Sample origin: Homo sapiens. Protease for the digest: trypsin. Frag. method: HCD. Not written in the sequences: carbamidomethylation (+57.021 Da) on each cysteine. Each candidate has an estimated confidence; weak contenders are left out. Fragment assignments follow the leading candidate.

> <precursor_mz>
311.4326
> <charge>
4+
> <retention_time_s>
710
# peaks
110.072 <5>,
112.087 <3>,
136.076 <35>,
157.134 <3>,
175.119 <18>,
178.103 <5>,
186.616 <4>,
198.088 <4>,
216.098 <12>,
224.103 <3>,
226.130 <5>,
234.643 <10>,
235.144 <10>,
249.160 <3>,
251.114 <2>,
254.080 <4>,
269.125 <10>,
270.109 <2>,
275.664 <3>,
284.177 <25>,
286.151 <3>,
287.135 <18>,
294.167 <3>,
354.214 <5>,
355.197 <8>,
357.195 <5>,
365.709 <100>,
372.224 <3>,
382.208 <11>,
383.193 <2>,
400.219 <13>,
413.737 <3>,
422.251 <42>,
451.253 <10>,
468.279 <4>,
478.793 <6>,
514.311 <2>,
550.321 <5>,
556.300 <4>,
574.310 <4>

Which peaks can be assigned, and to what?
- 365.709: y5^2
- 422.251: y6^2
- 136.076: imm(Y)
- 284.177: y4^2
- 287.135: b3
- 175.119: y1
- 400.219: b4
- 216.098: b2
- 382.208: b4-H2O
- 269.125: b3-H2O
- 234.643: y3^2
- 451.253: y3-NH3
- 478.793: y7^2
- 357.195: y5-NH3^2
- 226.130: y3-NH3^2
- 550.321: y4-NH3
- 110.072: imm(H)
- 468.279: y3
- 198.088: b2-H2O
- 556.300: internal-YVHR
- 372.224: y9^3
- 112.087: imm(R-NH3)
- 413.737: y6-NH3^2
- 294.167: internal-HR
- 275.664: y4-NH3^2
- 270.109: b3-NH3
- 383.193: b4-NH3
- 514.311: y8^2

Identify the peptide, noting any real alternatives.
QSAILYVHRR (near certain, 99%)

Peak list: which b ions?
b2, b3 and b4.